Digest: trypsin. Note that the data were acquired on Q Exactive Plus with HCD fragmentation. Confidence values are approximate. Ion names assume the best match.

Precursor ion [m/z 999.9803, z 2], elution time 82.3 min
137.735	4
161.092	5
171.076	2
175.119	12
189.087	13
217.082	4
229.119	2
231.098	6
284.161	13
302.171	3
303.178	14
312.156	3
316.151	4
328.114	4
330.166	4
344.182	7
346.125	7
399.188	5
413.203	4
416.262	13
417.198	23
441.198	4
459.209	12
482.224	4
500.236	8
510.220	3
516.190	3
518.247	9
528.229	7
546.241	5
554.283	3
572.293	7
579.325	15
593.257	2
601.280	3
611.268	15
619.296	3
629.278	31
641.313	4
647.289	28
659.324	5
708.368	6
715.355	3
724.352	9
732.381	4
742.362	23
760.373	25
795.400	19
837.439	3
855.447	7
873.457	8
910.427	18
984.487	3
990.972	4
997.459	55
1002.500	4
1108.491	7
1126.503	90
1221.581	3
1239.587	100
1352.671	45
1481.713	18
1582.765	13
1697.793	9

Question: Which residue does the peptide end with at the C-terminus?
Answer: R (arginine).

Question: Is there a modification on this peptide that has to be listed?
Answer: No modifications to list.

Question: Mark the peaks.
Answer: 175.119 y1+; 303.178 y2+; 416.262 y3+; 579.325 y4+; 708.368 y5+; 795.400 y6+; 910.427 y7+; 997.459 y8+; 1126.503 y9+; 1239.587 y10+; 1352.671 y11+; 1481.713 y12+; 1582.765 y13+; 1697.793 y14+; 189.087 b2+; 302.171 b3+; 417.198 b4+; 518.247 b5+; 647.289 b6+; 760.373 b7+; 873.457 b8+; 1002.500 b9+; 1108.491 y9-H2O+; 1221.581 y10-H2O+; 171.076 b2-H2O+; 284.161 b3-H2O+; 399.188 b4-H2O+; 500.236 b5-H2O+; 629.278 b6-H2O+; 742.362 b7-H2O+; 855.447 b8-H2O+; 984.487 b9-H2O+; 161.092 a2+; 619.296 a6+; 732.381 a7+; 990.972 parent-H2O++; 217.082 internal DT; 229.119 internal LD; 231.098 internal TE; 312.156 internal LDT-H2O; 316.151 internal SLD; 328.114 internal DTE-H2O; 330.166 internal LDT; 344.182 internal TEI; 346.125 internal DTE; 459.209 internal LDTE

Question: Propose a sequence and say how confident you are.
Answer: TSLDTEIIESDSEYLQR
Posterior probability: 99%